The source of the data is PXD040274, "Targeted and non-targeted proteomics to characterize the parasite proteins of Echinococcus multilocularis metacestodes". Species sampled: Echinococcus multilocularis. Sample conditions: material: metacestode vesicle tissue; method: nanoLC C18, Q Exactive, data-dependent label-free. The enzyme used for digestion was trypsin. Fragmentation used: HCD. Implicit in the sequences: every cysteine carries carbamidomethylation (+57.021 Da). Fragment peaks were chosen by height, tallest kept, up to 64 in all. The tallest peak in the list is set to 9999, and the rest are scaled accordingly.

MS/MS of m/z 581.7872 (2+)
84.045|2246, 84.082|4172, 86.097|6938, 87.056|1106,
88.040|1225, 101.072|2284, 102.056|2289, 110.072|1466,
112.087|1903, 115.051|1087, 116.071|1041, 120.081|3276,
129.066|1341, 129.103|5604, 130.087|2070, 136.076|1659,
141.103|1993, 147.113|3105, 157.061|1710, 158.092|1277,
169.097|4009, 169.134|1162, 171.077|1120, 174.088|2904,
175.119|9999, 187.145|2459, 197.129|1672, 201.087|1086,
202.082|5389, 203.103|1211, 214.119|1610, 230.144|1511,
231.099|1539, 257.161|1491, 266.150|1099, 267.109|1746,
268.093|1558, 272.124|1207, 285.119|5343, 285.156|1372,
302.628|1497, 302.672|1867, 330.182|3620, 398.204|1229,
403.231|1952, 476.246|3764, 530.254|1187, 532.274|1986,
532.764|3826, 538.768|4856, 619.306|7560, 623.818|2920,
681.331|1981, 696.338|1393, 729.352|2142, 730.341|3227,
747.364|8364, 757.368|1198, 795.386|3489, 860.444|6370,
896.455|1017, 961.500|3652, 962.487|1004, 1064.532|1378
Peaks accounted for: E-H2O immonium (84.045), L/I immonium (86.097), a(1) (87.056), D immonium (88.040), Q immonium (101.072), E immonium (102.056), R-NH3 immonium (112.087), y(1)-NH3 (158.092), a(2) (174.088), y(1) (175.119), b(2) (202.082), b(3)-H2O (285.119), b(4)-H2O (398.204), y(3) (403.231), y(4) (532.274), y(5) (619.306), y(6)-H2O (729.352), y(6)-NH3 (730.341), y(6) (747.364), y(7) (860.444), y(8) (961.500)
Peptide: NSTLQSEIDR (almost certain, 99%)
Formula: C46H79N15O20
Matched intensity: 47%
Bond coverage: 7 of 9
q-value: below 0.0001
Protein: Tropomyosin (EmuJ_000943600, A0A068YHD3)
Position in protein: 225-234
Protein's organism: Echinococcus multilocularis
Precursor neutral mass: 1161.560 Da